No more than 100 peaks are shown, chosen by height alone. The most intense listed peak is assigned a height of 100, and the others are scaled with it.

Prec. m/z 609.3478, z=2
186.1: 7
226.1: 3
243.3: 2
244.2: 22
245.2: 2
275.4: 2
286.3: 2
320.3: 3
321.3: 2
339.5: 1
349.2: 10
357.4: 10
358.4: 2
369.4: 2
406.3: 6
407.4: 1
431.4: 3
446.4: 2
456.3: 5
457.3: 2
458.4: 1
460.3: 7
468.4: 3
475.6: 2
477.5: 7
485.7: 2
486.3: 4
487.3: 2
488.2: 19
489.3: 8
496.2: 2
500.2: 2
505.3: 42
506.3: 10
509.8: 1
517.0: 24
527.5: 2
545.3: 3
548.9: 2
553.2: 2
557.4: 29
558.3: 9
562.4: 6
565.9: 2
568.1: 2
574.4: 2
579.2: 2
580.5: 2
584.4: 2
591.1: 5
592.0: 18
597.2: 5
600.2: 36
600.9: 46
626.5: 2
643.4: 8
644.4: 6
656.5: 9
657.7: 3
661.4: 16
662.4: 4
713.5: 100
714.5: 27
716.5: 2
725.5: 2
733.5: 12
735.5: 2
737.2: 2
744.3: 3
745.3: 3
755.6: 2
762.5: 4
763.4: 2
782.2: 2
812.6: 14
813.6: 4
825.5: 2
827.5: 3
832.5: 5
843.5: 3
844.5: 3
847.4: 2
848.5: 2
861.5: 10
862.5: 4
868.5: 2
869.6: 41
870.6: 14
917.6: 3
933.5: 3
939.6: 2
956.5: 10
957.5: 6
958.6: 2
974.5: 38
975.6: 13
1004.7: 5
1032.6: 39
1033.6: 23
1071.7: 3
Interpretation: GQYGVGVTVLPK [99%]
Modified residues: none | Monoisotopic mass: 1216.6816 Da | Bonds covered: 10 of 11 | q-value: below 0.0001 | Observed mass: 1216.681 Da
Identified fragments: 713.5: y7, 505.3: b5, 869.6: y9, 1032.6: y10, 974.5: b10, 600.2: p-H2O++, 557.4: y5, 714.5: y7 isotope, 517.0: y10++, 1033.6: y10 isotope, 244.2: y2, 488.2: b5-NH3, 661.4: b7, 812.6: y8, 870.6: y9 isotope, 975.6: b10 isotope, 349.2: b3, 861.5: b9, 956.5: b10-H2O, 506.3: b5 isotope, 357.4: y3, 558.3: y5 isotope, 656.5: y6, 489.3: b5-NH3 isotope, 643.4: b7-H2O, 186.1: b2, 406.3: b4, 562.4: b6, 456.3: y4, 662.4: b7 isotope, 813.6: y8 isotope, 862.5: b9 isotope, 762.5: b8, 226.1: y2-H2O, 843.5: b9-H2O, 745.3: b8-NH3, 545.3: b6-NH3, 1071.7: b11, 744.3: b8-H2O, 457.3: y4 isotope, 763.4: b8 isotope, 358.4: y3 isotope, 407.4: b4 isotope

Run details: The study's record names Bathymodiolus thermophilus and Bathymodiolus azoricus. Protease used: trypsin. The fragment scans are low resolution (about ±0.5 m/z).